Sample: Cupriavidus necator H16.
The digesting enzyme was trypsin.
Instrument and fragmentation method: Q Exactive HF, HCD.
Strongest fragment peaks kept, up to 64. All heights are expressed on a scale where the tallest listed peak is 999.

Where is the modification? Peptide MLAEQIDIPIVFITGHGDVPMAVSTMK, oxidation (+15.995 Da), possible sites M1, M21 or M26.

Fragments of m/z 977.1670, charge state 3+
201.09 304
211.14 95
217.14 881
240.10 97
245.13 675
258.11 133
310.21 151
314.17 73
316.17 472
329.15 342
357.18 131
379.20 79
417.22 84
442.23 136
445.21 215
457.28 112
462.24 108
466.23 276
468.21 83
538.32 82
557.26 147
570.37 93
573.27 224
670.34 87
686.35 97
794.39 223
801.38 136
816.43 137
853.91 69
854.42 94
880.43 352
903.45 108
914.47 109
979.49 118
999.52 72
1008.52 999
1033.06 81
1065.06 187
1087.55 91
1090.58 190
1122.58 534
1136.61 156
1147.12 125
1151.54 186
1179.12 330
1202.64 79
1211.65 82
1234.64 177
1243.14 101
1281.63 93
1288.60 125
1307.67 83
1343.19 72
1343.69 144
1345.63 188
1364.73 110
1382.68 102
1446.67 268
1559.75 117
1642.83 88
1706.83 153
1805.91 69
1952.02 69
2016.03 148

The peptide is MLAEQIDIPIVFITGHGDVPM(+15.99)AVSTMK, with the modification on M21. y3 at 379.20 and y4 at 466.23 can be matched with the modification on M21, but not with it on M26. What is seen for b2 at 245.13, b3 at 316.17 and y19^2 at 1008.52 fits M21 and does not fit M1.

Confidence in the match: 0.99
Matched peaks:
int(AE) 201.09
int(IP) 211.14
a2 217.14
int(EQ-18) 240.10
b2 245.13
int(EQ) 258.11
int(PIV) 310.21
int(LAE) 314.17
b3 316.17
int(AEQ) 329.15
int(QID) 357.18
y3 379.20
a4 417.22
int(LAEQ) 442.23
b4 445.21
int(PIVF) 457.28
y4 466.23
int(PIVFI) 570.37
b5 573.27
b6 686.35
b7 801.38
y8-64 816.43
y16^2 853.91
y16^2 isotope 854.42
y8 880.43
y17^2 903.45
b8 914.47
y9 979.49
y19-18^2 999.52
y19^2 1008.52
y20-64^2 1033.06
y20^2 1065.06
y11-64 1087.55
y21-64^2 1090.58
y21^2 1122.58
y22-64^2 1147.12
y11 1151.54
y22^2 1179.12
y23-17^2 1234.64
y23^2 1243.14
y13-64 1281.63
y12 1288.60
y24^2 1307.67
y25^2 1343.19
y25^2 isotope 1343.69
y13 1345.63
y14-64 1382.68
y14 1446.67
y15 1559.75
y16-64 1642.83
y16 1706.83
y19-64 1952.02
y19 2016.03